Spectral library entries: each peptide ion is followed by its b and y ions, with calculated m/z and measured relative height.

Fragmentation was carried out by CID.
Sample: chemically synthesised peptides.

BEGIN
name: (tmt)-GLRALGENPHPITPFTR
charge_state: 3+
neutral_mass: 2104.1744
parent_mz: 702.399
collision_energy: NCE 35
399.263,1(b6 2+) 400.276,1(b2) 416.240,4(y7 2+) 463.785,10(b7 2+) 484.769,7(y8 2+)
520.806,25(b8 2+) 533.296,4(y9 2+) 556.377,2(b3) 569.333,46(b9 2+) 590.317,3(y10 2+)
621.336,9(y5) 637.862,60(b10 2+) 683.349,7(y12 2+) 686.388,13(b11 2+) 734.420,6(y6)
740.498,1(b5) 742.930,5(b12 2+) 775.410,2(y14 2+) 793.454,4(b13 2+) 831.472,100(y7)
853.460,2(y15 2+) 910.002,3(y16 2+) 915.515,2(b15 2+) 926.562,9(b7) 966.039,4(b16 2+)
968.531,4(y8) 1040.605,13(b8) 1065.584,6(y9) 1137.658,2(b9) 1179.627,3(y10)
1274.717,4(b10)
END

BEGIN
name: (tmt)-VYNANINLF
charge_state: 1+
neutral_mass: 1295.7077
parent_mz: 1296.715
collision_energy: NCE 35
492.302,8(b2) 606.345,19(b3) 677.382,20(b4) 791.425,61(b5) 904.509,64(b6)
968.484,3(y8) 1018.552,74(b7) 1131.636,100(b8)
END

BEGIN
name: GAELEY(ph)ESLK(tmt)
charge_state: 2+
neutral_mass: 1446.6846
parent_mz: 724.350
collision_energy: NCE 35
258.108,4(b3) 371.193,6(b4) 376.276,100(y1) 474.736,7(y5 2+) 489.360,33(y2)
500.235,10(b5) 539.257,4(y6 2+) 576.392,36(y3) 595.799,55(y7 2+) 660.320,19(y8 2+)
695.839,14(y9 2+) 705.434,49(y4) 743.265,13(b6) 872.307,17(b7) 948.464,53(y5)
959.339,19(b8) 1072.423,48(b9) 1077.507,18(y6) 1190.591,5(y7)
END

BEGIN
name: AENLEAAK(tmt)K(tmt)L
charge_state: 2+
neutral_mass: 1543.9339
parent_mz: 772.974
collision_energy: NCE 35
315.130,5(b3) 428.214,4(b4) 489.360,17(y2) 494.850,44(y5 2+) 528.798,3(b8 2+)
557.257,3(b5) 559.371,15(y6 2+) 615.913,20(y7 2+) 628.294,2(b6) 672.934,72(y8 2+)
699.331,6(b7) 707.427,100(b9 2+) 737.456,7(y9 2+) 846.618,18(y3) 917.655,25(y4)
988.692,26(y5) 1056.589,17(b8) 1117.734,15(y6) 1230.819,2(y7)
END

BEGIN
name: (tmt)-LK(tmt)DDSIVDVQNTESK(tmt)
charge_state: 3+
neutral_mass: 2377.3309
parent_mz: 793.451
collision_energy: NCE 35
343.254,2(b1) 376.276,9(y1) 408.273,21(b3 2+) 463.308,26(y2) 465.787,48(b4 2+)
468.253,1(y6 2+) 509.303,9(b5 2+) 565.845,17(b6 2+) 575.301,1(y8 2+) 592.350,21(y3)
615.379,24(b7 2+) 624.835,2(y9 2+) 672.892,100(b8 2+) 693.398,23(y4) 700.512,2(b2)
722.427,38(b9 2+) 782.407,9(y12 2+) 786.456,7(b10 2+) 807.441,25(y5) 815.539,2(b3)
843.477,32(b11 2+) 894.001,13(b12 2+) 930.566,4(b4) 935.500,18(y6) 958.522,19(b13 2+)
1002.039,4(b14 2+) 1017.598,6(b5) 1018.549,5(y14 2+) 1034.568,22(y7) 1130.682,5(b6)
1149.595,10(y8) 1229.751,6(b7) 1248.663,4(y9) 1344.777,5(b8) 1443.846,5(b9)
1448.779,7(y11) 1563.806,4(y12) 1571.905,1(b10)
END

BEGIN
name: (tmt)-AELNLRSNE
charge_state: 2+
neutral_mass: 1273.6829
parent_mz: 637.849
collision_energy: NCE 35
253.122,3(y4 2+) 262.103,1(y2) 301.207,14(b1) 349.135,2(y3) 430.250,40(b2)
463.785,59(b6 2+) 487.749,9(y8 2+) 505.237,6(y4) 507.301,12(b7 2+) 543.334,21(b3)
564.322,100(b8 2+) 618.321,11(y5) 657.377,51(b4) 732.363,12(y6) 770.461,32(b5)
845.448,41(y7) 926.562,1(b6) 974.490,21(y8)
END

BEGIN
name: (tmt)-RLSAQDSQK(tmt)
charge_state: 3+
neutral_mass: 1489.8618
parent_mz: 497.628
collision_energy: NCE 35
293.697,2(b3 2+) 329.216,2(b4 2+) 376.276,19(y1) 386.271,2(b1) 393.245,8(b5 2+)
417.730,2(y5 2+) 450.759,100(b6 2+) 453.248,6(y6 2+) 504.334,5(y2) 553.306,1(y8 2+)
558.304,5(b8 2+) 586.387,2(b3) 591.366,40(y3) 657.424,3(b4) 706.393,6(y4)
785.483,2(b5) 900.510,4(b6)
END

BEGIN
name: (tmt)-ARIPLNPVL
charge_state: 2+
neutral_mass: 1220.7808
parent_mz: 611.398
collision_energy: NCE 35
328.223,6(y3) 390.768,3(b5 2+) 442.266,1(y4) 447.790,29(b6 2+) 457.308,3(b2)
496.316,73(b7 2+) 545.850,100(b8 2+) 570.393,5(b3) 652.403,3(y6) 765.487,2(y7)
780.529,6(b5) 894.572,36(b6) 921.588,1(y8)
END

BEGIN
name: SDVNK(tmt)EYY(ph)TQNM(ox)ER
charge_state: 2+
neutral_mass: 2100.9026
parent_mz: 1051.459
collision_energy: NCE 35
416.178,1(b4) 451.197,2(y3) 565.240,3(y4) 654.789,1(b8 2+) 693.298,2(y5)
773.435,11(b5) 794.346,7(y6) 826.364,3(b11 2+) 843.873,8(y10 2+) 900.895,20(y11 2+)
902.478,26(b6) 950.429,100(y12 2+) 964.403,6(b13 2+) 1007.943,12(y13 2+) 1037.376,8(y7)
1065.541,8(b7) 1200.439,12(y8) 1308.571,9(b8) 1329.482,1(y9) 1409.619,3(b9)
1537.677,5(b10) 1651.720,3(b11) 1927.798,5(b13)
END

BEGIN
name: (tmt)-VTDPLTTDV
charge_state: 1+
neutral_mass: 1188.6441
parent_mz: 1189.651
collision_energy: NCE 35
430.286,4(b2) 545.313,100(b3) 642.366,2(b4) 645.345,6(y6) 755.450,16(b5)
856.498,9(b6) 861.420,1(y8) 957.545,11(b7) 1072.572,62(b8)
END